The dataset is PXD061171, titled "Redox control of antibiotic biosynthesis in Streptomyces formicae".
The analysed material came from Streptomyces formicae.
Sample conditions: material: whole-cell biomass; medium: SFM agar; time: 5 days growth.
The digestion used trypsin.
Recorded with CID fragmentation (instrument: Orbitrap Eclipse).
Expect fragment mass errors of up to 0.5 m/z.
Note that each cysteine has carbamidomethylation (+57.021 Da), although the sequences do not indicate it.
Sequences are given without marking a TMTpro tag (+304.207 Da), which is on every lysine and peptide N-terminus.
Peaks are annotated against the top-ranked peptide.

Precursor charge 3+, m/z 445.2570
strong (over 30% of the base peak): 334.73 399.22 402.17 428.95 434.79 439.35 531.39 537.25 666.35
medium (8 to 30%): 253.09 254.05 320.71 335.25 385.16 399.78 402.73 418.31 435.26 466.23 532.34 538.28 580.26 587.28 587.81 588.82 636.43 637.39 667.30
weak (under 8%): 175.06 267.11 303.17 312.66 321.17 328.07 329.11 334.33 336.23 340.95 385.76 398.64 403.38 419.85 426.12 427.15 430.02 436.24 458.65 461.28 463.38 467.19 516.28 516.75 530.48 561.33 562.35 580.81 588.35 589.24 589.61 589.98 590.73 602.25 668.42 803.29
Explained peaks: y1 = 175.06 | y2 = 303.17 | b3(2+) = 334.73 | b4(2+) = 399.22 | y6(2+) = 402.17 | b1 = 418.31 | b5(2+) = 434.79 | precursor-H2O(3+) = 439.35 | y3 = 466.23 | y3 M+1 = 467.19 | b6(2+) = 516.28 | b2 = 531.39 | b2 M+1 = 532.34 | y4 = 537.25 | y4 M+1 = 538.28 | b7(2+) = 580.26 | y5 = 666.35 | y5 M+1 = 667.30 | y6 = 803.29
Top candidate: LLHEAYQR 99%
Formula: C54[13C]7H97N15[15N]2O16
Precursor error: +1.3 ppm
Matched intensity: 68%
Bond coverage: 7 of 7
Organism: Streptomyces formicae
Measured neutral mass: 1332.749 Da
Residues the ladder does not order: none